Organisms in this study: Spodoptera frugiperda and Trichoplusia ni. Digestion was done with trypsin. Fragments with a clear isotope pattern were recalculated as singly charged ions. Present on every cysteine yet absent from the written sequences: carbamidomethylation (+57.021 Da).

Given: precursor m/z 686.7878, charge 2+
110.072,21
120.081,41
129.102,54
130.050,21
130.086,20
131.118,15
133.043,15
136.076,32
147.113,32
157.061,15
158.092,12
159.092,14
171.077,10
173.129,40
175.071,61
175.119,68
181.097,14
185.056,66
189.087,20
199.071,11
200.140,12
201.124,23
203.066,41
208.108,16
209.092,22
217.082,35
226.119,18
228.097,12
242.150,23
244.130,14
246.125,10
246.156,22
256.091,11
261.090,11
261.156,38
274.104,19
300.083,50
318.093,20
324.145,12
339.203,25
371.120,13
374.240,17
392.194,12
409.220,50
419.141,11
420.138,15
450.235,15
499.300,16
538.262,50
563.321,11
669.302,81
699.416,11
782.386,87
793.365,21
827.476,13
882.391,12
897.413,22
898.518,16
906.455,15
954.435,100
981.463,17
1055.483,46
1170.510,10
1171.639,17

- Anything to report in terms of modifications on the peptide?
  No, none.

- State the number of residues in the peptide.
  The peptide is 12 residues long.

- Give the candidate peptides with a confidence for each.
  1. DSDTGDLMEYAR, 99%

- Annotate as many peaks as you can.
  {"Imm-Y": 136.076, "y1-NH3": 158.092, "a2": 175.071, "y1": 175.119, "b2-H2O": 185.056, "int(DT-CO)": 189.087, "int(DT-H2O)": 199.071, "b2": 203.066, "int(DT)": 217.082, "y2": 246.156, "int(DTG-H2O)": 256.091, "int(ME)": 261.090, "int(DTG)": 274.104, "b3-H2O": 300.083, "b3": 318.093, "y3-NH3": 392.194, "y3": 409.220, "b4": 419.141, "y4": 538.262, "y5": 669.302, "y6": 782.386, "y7": 897.413, "y8": 954.435, "y9": 1055.483, "y10": 1170.510}

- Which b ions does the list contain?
  b2, b3 and b4.

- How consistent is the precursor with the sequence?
  The calculated value is m/z 686.7879, and the resulting error is -0.2 ppm.